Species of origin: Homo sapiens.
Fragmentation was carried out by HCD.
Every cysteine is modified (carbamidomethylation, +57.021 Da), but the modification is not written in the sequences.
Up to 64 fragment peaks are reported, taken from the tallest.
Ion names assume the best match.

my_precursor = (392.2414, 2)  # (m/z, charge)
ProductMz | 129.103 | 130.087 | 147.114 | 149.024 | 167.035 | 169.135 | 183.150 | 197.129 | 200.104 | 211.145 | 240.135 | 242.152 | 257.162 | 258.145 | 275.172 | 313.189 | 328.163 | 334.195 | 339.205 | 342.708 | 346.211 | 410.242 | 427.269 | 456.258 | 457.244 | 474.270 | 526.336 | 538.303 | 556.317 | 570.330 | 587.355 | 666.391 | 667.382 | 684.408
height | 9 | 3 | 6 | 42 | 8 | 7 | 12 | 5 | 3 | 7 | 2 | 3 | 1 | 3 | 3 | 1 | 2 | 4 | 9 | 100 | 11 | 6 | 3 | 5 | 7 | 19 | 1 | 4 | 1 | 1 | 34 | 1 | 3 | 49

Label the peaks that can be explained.
129.103 -> y1-H2O; 130.087 -> y1-NH3; 147.114 -> y1; 169.135 -> a2; 183.150 -> int(PL-CO); 197.129 -> b2; 200.104 -> int(QA); 211.145 -> int(PL); 242.152 -> int(LQ); 257.162 -> y2-H2O; 258.145 -> y2-NH3; 275.172 -> y2; 313.189 -> int(LQA); 328.163 -> int(QAQ); 334.195 -> y6-NH3++; 339.205 -> int(PLQ); 342.708 -> y6++; 346.211 -> y3; 410.242 -> int(PLQA); 456.258 -> y4-H2O; 457.244 -> y4-NH3; 474.270 -> y4; 538.303 -> int(PLQAQ); 570.330 -> y5-NH3; 587.355 -> y5; 667.382 -> y6-NH3; 684.408 -> y6

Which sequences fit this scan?
VPLQAQK - 99%

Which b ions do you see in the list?
b2.

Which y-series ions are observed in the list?
y1, y2, y3, y4, y5 and y6.